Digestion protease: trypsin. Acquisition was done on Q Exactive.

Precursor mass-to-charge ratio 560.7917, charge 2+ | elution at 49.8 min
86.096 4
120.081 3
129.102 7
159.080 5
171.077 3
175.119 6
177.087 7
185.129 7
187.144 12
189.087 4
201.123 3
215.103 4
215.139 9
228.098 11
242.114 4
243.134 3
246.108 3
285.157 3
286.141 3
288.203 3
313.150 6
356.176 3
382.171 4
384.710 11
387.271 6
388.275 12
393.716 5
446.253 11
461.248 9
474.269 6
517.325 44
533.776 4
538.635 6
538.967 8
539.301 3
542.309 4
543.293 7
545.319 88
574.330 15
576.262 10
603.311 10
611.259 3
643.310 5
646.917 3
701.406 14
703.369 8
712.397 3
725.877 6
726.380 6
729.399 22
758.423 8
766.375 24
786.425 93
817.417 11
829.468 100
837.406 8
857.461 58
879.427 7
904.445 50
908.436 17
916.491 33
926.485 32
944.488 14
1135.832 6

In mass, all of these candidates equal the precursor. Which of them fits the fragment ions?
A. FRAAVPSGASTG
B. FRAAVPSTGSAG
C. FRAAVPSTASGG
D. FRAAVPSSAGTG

Answer: A (FRAAVPSGASTG). b and y ions matched in the spectrum: 9 for A, 5 for B, 5 for C and 7 for D.

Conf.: near certain, 99%
What each peak is:
m/z 177.09: y2 +TG
m/z 576.26: y7
m/z 446.25: b4
m/z 545.32: b5 +V
m/z 729.40: b7 +PS
m/z 786.43: b8 +G
m/z 393.72: b8 2+
m/z 857.46: b9 +A
m/z 944.49: b10 +S
m/z 246.11: y3-H2O
m/z 384.71: b8-H2O 2+
m/z 926.49: b10-H2O
m/z 517.33: a5
m/z 701.41: a7
m/z 829.47: a9
m/z 171.08: internal-ST-H2O
m/z 189.09: internal-ST
m/z 242.11: internal-PSG
m/z 313.15: internal-PSGA
m/z 120.08: Imm-F